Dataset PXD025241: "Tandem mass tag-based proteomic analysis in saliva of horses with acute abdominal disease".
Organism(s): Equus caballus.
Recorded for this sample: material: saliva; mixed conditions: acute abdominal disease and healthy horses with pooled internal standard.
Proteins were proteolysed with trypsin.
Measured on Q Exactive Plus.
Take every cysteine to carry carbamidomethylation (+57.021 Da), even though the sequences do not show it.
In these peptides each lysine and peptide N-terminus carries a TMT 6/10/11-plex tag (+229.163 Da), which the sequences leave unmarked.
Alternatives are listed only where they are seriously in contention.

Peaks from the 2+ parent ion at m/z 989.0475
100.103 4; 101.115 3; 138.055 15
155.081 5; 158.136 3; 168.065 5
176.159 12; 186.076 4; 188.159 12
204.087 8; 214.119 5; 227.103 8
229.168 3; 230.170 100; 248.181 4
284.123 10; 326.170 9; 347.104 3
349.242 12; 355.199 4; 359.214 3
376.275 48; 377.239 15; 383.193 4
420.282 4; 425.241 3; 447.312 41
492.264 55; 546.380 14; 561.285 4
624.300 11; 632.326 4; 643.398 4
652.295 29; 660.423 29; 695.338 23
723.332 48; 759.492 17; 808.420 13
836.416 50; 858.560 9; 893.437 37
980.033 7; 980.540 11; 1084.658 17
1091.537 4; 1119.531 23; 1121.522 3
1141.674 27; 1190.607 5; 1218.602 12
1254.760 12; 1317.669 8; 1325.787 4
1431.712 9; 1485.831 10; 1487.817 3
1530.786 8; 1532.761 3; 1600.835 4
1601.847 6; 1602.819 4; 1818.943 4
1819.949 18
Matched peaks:
| m/z | ion |
|---|---|
| 376.28 | y1 +K |
| 447.31 | y2 +A |
| 546.38 | y3 +V |
| 660.42 | y4 +N |
| 759.49 | y5 +V |
| 858.56 | y6 +V |
| 1084.66 | y8 +PE |
| 1141.67 | y9 +G |
| 1254.76 | y10 +L |
| 1325.79 | y11 +A |
| 1485.83 | y12 +C |
| 377.24 | b1 +F |
| 492.26 | b2 +D |
| 652.30 | b3 +C |
| 723.33 | b4 +A |
| 836.42 | b5 +L |
| 893.44 | b6 +G |
| 1119.53 | b8 +PE |
| 1218.60 | b9 +V |
| 1317.67 | b10 +V |
| 1431.71 | b11 +N |
| 1530.79 | b12 +V |
| 643.40 | y4-NH3 |
| 349.24 | a1 |
| 624.30 | a3 |
| 695.34 | a4 |
| 808.42 | a5 |
| 1091.54 | a8 |
| 1190.61 | a9 |
| 980.03 | prec-H2O^2 |
| 980.54 | prec-NH3^2 |
| 155.08 | GP internal |
| 214.12 | VN internal |
| 227.10 | PE internal |
| 284.12 | GPE internal |
| 326.17 | PEV internal |
| 347.10 | DCA internal |
| 383.19 | GPEV internal |
| 425.24 | PEVV internal |
| 230.17 | whole tag |
Interpretation: FDCALGPEVVNVAK
Estimated probability: 0.99
Molecular formula: C83[13C]8H147N19[15N]2O25S
Share of listed intensity explained: 85%
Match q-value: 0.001
Organism: Equus caballus
Precursor neutral mass: 1976.080 Da
Residues whose order the peaks leave open: P7-E8